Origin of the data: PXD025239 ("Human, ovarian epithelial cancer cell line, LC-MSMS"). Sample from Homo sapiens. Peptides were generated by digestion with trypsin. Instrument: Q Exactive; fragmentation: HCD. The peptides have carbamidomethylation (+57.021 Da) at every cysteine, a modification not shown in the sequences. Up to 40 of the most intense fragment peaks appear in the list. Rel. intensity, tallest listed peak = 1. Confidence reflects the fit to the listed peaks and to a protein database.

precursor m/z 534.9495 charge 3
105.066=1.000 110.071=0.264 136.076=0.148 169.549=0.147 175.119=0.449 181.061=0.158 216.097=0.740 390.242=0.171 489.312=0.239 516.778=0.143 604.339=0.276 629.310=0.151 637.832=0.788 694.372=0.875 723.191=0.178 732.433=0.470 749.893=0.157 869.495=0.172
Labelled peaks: 175.119: y1 | 390.242: y3 | 489.312: y4 | 604.339: y5 | 732.433: y6 | 869.495: y7 | 516.778: y8²⁺ | 637.832: y10²⁺ | 694.372: y11²⁺ | 216.097: b2 | 749.893: y12-NH3²⁺ | 110.071: immonium H | 136.076: immonium Y
Top hit: SQLNQYHKDVSKR [99%]
Modifications: none
Calculated mass: 1601.8274 Da
Explained intensity: 75%
Backbone bonds with an ion: 9 of 12
From protein: Protein POF1B (POF1B, Q8WVV4)
Residues: 480-492